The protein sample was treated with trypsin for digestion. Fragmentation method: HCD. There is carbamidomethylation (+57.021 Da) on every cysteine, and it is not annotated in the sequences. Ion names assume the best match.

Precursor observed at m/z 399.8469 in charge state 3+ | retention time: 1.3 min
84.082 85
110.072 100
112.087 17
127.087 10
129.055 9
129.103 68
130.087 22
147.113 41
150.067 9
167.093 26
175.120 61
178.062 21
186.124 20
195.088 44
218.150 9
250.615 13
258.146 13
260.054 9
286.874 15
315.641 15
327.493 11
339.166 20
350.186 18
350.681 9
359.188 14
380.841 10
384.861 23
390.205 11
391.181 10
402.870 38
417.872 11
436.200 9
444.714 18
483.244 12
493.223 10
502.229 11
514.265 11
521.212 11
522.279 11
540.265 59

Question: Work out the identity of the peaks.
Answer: 175.120 = y1+, 483.244 = y5+, 540.265 = y6+, 339.166 = y7++, 444.714 = y10++, 502.229 = y11++, 380.841 = y12+++, 195.088 = b2+, 521.212 = b6+, 436.200 = y10-NH3++, 493.223 = y11-H2O++, 167.093 = a2+, 110.072 = imm H, 112.087 = imm R-NH3

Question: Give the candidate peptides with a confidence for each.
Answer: {"GHDGPGHGGGGHR": 0.99}